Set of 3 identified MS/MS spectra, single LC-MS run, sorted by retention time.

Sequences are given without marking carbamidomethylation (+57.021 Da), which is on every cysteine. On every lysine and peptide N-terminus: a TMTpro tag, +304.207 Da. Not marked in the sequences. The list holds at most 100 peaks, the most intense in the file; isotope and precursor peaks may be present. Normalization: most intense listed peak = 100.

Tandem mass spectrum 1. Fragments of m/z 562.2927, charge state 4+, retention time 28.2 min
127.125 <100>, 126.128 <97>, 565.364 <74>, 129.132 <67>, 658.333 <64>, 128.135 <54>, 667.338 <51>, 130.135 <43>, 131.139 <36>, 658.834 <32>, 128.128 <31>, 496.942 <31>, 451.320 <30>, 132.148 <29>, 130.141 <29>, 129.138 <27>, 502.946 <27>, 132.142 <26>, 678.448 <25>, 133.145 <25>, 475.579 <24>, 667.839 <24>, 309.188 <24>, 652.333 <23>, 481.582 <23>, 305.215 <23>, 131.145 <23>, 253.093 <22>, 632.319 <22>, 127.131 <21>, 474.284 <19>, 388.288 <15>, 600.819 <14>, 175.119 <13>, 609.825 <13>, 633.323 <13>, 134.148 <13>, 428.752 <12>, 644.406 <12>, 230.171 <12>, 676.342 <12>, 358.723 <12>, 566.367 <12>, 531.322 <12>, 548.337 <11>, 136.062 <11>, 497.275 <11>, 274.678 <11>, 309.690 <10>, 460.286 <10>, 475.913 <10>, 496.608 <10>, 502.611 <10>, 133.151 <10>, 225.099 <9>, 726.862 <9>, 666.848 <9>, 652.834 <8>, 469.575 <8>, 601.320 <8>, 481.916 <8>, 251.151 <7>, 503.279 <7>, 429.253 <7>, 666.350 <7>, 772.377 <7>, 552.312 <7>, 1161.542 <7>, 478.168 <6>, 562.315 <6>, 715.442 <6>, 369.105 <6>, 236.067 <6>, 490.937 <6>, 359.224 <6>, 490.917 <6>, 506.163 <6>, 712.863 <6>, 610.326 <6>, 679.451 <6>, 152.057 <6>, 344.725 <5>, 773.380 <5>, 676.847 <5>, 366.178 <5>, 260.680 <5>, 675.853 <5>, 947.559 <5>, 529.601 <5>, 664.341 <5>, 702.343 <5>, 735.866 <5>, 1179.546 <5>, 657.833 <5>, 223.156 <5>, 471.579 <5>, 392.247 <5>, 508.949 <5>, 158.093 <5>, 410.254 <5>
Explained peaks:
  451.320 y1 +K
  565.364 y2 +N
  678.448 y3 +L
  274.678 b2 2+ +RS
  410.254 b5 2+ +LAS
  947.559 b6 +Q
  474.284 b6 2+
  548.337 y2-NH3
  531.322 b2-NH3
  644.406 b3-NH3
  715.442 b4-NH3
  552.312 b8-H3PO4 2+
  609.825 b9-H3PO4 2+
  667.338 b10-H3PO4 2+
  735.866 b11-H3PO4 2+
  366.178 internal DHL
  305.215 tag ion
  126.128 tag reporter
  127.125 tag reporter
  127.131 tag reporter
  128.128 tag reporter
  128.135 tag reporter
  129.132 tag reporter
  129.138 tag reporter
  130.135 tag reporter
  130.141 tag reporter
  131.139 tag reporter
  131.145 tag reporter
  132.142 tag reporter
  132.148 tag reporter
  133.145 tag reporter
  133.151 tag reporter
  134.148 tag reporter
  566.367 y2 isotope
  610.326 b9-H3PO4 2+ isotope
  667.839 b10-H3PO4 2+ isotope
  679.451 y3 isotope
Best hit: RSLASQSS(ph)DDHLNK [0.90]; else RSLASQS(ph)SDDHLNK [0.05]
These differ only in where the modification sits.
Modifications: phosphorylation on S8; Share of listed intensity explained: 58%; Bonds covered: 6 of 13; Precursor neutral mass: 2245.142 Da

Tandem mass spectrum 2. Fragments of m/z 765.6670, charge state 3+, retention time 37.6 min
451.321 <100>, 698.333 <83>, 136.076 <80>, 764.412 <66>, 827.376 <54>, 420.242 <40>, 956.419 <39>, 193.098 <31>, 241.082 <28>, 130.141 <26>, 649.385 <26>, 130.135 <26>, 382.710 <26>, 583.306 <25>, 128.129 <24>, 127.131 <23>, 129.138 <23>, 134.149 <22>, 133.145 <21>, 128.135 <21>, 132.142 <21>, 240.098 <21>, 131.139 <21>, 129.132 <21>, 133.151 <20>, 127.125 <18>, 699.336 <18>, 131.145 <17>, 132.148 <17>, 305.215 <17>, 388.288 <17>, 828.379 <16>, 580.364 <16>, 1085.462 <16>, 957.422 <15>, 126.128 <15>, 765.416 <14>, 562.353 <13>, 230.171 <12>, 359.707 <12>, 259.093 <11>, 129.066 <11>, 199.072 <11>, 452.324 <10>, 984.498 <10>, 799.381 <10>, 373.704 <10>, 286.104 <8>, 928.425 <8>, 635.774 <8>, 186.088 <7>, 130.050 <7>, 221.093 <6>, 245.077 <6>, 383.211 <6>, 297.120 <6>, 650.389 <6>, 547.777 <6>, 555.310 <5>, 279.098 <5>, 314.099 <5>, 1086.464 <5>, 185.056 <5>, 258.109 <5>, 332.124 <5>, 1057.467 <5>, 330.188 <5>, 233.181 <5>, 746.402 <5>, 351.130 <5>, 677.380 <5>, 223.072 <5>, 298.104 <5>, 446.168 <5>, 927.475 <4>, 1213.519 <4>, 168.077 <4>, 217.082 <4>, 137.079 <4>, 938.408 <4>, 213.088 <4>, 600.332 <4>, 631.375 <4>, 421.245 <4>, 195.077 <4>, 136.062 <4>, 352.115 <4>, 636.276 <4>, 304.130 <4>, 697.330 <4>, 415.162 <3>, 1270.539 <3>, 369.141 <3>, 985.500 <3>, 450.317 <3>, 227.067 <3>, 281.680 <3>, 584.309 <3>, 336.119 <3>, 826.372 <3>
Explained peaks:
  451.321 y1 +K
  580.364 y2 +E
  420.242 b1 +D
  583.306 b2 +Y
  698.333 b3 +D
  827.376 b4 +E
  956.419 b5 +E
  1085.462 b6 +E
  1213.519 b7 +Q
  1270.539 b8 +G
  562.353 y2-H2O
  281.680 y2-H2O 2+
  649.385 y3-H3PO4
  382.710 y4-H3PO4 2+
  927.475 y5-H3PO4
  984.498 y6-H3PO4
  938.408 b5-H2O
  555.310 a2
  799.381 a4
  928.425 a5
  1057.467 a6
  186.088 internal QG
  193.098 internal GY-CO
  217.082 internal DE-CO
  221.093 internal GY
  227.067 internal DE-H2O
  240.098 internal EQ-H2O
  241.082 internal EE-H2O
  245.077 internal DE
  258.109 internal EQ
  259.093 internal EE
  279.098 internal YD
  336.119 internal GYD
  136.076 imm Y
  305.215 tag ion
  126.128 tag reporter
  127.125 tag reporter
  127.131 tag reporter
  128.129 tag reporter
  128.135 tag reporter
  129.132 tag reporter
  129.138 tag reporter
  130.135 tag reporter
  130.141 tag reporter
  131.139 tag reporter
  131.145 tag reporter
  132.142 tag reporter
  132.148 tag reporter
  133.145 tag reporter
  133.151 tag reporter
  134.149 tag reporter
  137.079 imm Y isotope
  383.211 y4-H3PO4 2+ isotope
  421.245 b1 isotope
  452.324 y1 isotope
  584.309 b2 isotope
  650.389 y3-H3PO4 isotope
  699.336 b3 isotope
  828.379 b4 isotope
  957.422 b5 isotope
  985.500 y6-H3PO4 isotope
  1086.464 b6 isotope
Best hit: DYDEEEQGYDS(ph)EK [0.99]
Modifications: phosphorylation on S11; Share of listed intensity explained: 80%; Bonds covered: 10 of 12; Precursor neutral mass: 2293.979 Da

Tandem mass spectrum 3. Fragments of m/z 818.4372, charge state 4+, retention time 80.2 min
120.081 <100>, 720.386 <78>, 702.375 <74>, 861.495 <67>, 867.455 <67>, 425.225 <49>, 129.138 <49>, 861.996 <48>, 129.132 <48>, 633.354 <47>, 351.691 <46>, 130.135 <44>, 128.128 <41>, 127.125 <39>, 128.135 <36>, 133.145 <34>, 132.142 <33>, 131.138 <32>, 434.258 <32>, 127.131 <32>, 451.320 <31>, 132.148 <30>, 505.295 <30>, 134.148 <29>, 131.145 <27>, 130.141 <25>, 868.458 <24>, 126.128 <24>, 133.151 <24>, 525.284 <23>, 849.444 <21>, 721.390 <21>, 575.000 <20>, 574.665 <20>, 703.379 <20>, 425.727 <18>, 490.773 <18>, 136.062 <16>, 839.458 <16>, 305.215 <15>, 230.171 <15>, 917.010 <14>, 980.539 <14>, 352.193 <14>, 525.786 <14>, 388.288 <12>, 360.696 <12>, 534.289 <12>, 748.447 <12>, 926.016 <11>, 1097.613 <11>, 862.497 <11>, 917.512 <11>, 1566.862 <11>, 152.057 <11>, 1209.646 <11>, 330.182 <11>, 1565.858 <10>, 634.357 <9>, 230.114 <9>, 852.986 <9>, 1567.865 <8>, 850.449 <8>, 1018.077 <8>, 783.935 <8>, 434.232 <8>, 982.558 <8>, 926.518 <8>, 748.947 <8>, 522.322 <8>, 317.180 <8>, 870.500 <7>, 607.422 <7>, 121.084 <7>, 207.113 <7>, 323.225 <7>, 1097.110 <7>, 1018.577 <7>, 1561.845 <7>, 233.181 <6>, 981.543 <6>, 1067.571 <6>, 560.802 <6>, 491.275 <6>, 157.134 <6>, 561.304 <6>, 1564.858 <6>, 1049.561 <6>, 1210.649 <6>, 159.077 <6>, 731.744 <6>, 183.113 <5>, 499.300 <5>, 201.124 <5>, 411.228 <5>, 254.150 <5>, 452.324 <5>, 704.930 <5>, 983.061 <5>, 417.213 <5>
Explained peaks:
  451.320 y1 +K
  607.422 y2 +R
  434.258 b1 +E
  505.295 b2 +A
  633.354 b3 +Q
  720.386 b4 +S
  867.455 b5 +F
  980.539 b6 +I
  1067.571 b7 +S
  1209.646 b9 +AA
  704.930 y7-H3PO4 2+
  748.447 y8-H3PO4 2+
  861.495 y10-H3PO4 2+
  926.016 y11-H3PO4 2+
  982.558 y12-H3PO4 2+
  1018.077 y13-H3PO4 2+
  1097.110 y15-H3PO4 2+
  702.375 b4-H2O
  849.444 b5-H2O
  1049.561 b7-H2O
  839.458 a5
  159.077 internal SA
  183.113 internal IS-H2O
  201.124 internal IS
  230.114 internal SAA
  120.081 imm F
  305.215 tag ion
  126.128 tag reporter
  127.125 tag reporter
  127.131 tag reporter
  128.128 tag reporter
  128.135 tag reporter
  129.132 tag reporter
  129.138 tag reporter
  130.135 tag reporter
  130.141 tag reporter
  131.138 tag reporter
  131.145 tag reporter
  132.142 tag reporter
  132.148 tag reporter
  133.145 tag reporter
  133.151 tag reporter
  134.148 tag reporter
  121.084 imm F isotope
  452.324 y1 isotope
  634.357 b3 isotope
  703.379 b4-H2O isotope
  721.390 b4 isotope
  748.947 y8-H3PO4 2+ isotope
  850.449 b5-H2O isotope
  861.996 y10-H3PO4 2+ isotope
  862.497 y10-H3PO4 2+ 2nd isotope
  868.458 b5 isotope
  926.518 y11-H3PO4 2+ isotope
  981.543 b6 isotope
  983.061 y12-H3PO4 2+ isotope
  1018.577 y13-H3PO4 2+ isotope
  1097.613 y15-H3PO4 2+ isotope
  1210.649 b9 isotope
Best hit: EAQSFISAAIEPESGKS(ph)NERK [0.95]
Modifications: phosphorylation on S17; Share of listed intensity explained: 74%; Bonds covered: 10 of 20; Precursor neutral mass: 3269.720 Da

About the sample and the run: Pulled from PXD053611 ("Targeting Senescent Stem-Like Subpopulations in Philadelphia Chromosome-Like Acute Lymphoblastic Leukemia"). In terms of species, the sample is from Mus musculus. The study looks for mechanisms of therapeutic escape in CRLF2-rearranged Ph-like acute lymphoblastic leukemia patient-derived xenografts treated in vivo with the JAK inhibitor ruxolitinib. Leukemia cells harvested at five treatment timepoints from two xenograft models were combined in one TMT16 phosphoproteomics pool. The pool was fractionated, and each run is one fraction. Recorded for this sample: run type: fraction series; material: leukemia cells from xenograft; health: CRLF2-rearranged Ph-like B-cell acute lymphoblastic leukemia; treatment: ruxolitinib in vivo; extract: TiO2 phosphopeptide enrichment; mixed channels: ruxolitinib 0, 3, 7, 28, 56 days in two xenograft models; fraction: 3. The peptides result from digestion with trypsin. Instrument: Q Exactive HF; fragmentation: HCD.